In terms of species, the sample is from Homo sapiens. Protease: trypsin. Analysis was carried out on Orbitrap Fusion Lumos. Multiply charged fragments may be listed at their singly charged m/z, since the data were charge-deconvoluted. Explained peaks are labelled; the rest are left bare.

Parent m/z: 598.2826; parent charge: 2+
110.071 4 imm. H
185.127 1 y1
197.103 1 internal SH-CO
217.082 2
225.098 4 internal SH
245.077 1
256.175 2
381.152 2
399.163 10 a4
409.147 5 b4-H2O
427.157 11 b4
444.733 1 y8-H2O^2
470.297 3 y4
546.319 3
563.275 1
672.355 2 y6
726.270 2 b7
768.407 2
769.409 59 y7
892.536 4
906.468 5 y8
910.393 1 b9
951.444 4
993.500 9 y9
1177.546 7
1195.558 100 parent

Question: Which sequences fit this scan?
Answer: SDSHPSDALTR[+10.0083]
ID confidence: almost certain, 99%